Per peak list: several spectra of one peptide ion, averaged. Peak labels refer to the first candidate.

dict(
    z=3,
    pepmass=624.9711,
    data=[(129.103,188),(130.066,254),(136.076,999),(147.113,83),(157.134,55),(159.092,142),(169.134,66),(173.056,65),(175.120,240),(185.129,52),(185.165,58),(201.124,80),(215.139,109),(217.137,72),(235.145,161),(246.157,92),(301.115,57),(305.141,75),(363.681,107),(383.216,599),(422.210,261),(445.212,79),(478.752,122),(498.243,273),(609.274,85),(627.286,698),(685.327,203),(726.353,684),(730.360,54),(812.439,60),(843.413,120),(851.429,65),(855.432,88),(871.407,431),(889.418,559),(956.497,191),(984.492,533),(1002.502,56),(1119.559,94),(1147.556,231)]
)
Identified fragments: 175.120 y1 +R; 246.157 y2 +A; 383.216 y3 +H; 498.243 y4 +D; 627.286 y5 +E; 726.353 y6 +V; 363.681 y6(2+); 889.418 y7 +Y; 445.212 y7(2+); 1002.502 y8 +L; 730.360 y11(2+) +RDW; 173.056 b2 +GD; 301.115 b3 +Q; 685.327 b6 +IRD; 871.407 b7 +W; 984.492 b8 +L; 1147.556 b9 +Y; 609.274 y5-H2O; 305.141 y5-H2O(2+); 843.413 a7; 956.497 a8; 1119.559 a9; 136.076 Imm-Y; 159.092 Imm-W
Possible peptides: {"GDQIRDWLYVEDHAR": "99%"}
Modifications: none; Formula: C82H121N25O26; Calculated monoisotopic mass: 1871.8915 Da; Intensity explained: 79%; Bond coverage: 12 of 14; Source protein: dTDP-glucose 4,6-dehydratase 1 (rfbB, P37759); Protein positions: 227-241; Organism: Escherichia coli; Stretches of unproven order: G1-D2, R5-D6

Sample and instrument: Sample organism: Escherichia coli. The experiment used HCD for fragmentation.